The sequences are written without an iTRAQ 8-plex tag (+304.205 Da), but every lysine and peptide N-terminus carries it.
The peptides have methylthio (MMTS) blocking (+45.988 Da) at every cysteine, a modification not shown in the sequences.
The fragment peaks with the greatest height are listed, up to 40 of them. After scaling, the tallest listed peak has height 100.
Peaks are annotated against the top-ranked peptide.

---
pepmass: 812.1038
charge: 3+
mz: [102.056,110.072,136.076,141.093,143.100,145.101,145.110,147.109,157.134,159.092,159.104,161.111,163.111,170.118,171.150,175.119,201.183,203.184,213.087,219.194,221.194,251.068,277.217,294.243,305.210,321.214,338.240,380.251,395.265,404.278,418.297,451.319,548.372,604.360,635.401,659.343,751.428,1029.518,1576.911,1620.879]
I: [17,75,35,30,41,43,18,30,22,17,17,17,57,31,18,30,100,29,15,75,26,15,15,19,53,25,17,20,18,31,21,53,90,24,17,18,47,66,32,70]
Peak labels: y1 +K (451.319), y2 +P (548.372), y3 +S (635.401), b3 +ADL (604.360), b4 +F (751.428), b6 +YD (1029.518), imm. E (102.056), imm. Y (136.076), whole tag (305.210)
Hits:
1. ADLFYDVEALDLESPK at M+1, high
Mods: only the fixed ones; Calculated monoisotopic mass: 2432.2936 Da; Share of listed intensity explained: 29%; Backbone bonds with an ion: 6 of 15; Organism: Homo sapiens; Measured neutral mass: 2433.290 Da (M+1 peak); Order not shown by the fragments: A1-L3, Y5-D6, V7-E13

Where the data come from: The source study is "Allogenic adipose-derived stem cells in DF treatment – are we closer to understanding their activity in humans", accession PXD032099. Sample source (organism): Homo sapiens. Sample conditions: material: wound scraping; clinical group: neuropathic diabetic foot ulcer. Enzymatic digestion was performed using trypsin. Run on Q Exactive. Fragments with a clear isotope pattern were recalculated as singly charged ions.